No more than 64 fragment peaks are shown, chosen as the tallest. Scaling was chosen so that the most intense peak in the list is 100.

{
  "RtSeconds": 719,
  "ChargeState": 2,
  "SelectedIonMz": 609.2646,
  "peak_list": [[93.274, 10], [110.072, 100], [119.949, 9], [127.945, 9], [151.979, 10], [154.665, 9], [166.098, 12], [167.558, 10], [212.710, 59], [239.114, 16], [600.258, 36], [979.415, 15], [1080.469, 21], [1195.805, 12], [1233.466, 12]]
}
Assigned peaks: 110.072 -> imm H, 239.114 -> b2, 600.258 -> precursor-H2O++, 979.415 -> y8, 1080.469 -> y9
Rank 1: HTEEGC[Carbamidomethyl]LSER
Reliability: low
Close rivals: -

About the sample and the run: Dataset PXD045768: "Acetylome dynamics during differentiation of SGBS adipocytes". Species of origin: Homo sapiens. Sample details: strain: SGBS; material: differentiating adipocytes (cells); treatment: adipogenic differentiation; extract: acetyl-lysine immunoaffinity enriched peptides. Proteolysis was carried out with trypsin. The peptides were measured on Q Exactive HF.